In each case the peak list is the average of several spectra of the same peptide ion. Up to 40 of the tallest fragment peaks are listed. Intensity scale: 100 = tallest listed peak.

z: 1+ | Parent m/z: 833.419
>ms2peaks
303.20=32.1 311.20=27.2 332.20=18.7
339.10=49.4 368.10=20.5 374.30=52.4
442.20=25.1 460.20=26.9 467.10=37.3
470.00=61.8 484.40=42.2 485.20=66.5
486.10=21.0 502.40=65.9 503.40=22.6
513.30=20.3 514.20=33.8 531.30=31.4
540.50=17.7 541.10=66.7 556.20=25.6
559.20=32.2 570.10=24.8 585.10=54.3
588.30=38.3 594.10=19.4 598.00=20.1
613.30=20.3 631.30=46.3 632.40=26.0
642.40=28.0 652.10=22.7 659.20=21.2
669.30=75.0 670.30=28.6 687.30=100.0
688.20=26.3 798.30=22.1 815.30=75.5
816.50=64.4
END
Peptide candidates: {"MAEQAGVK": 0.99}
Calculated monoisotopic mass: 832.4113 Da
Bond coverage: 6 of 7
Source protein: D-amino acid dehydrogenase (dadA, P0A6J5)
Taxon: Escherichia coli
Ion assignments: y3 at 303.20, b3 at 332.20, y4 at 374.30, b4-H2O at 442.20, b4 at 460.20, y5 at 502.40, y5 isotope at 503.40, b5-H2O at 513.30, b5 at 531.30, b6 at 588.30, y6-H2O at 613.30, y6 at 631.30, b7-H2O at 669.30, b7-H2O isotope at 670.30, b7 at 687.30, b7 isotope at 688.20

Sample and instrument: Species of origin: Escherichia coli. The fragmentation method was CID. Fragment m/z values are accurate only to about 0.5.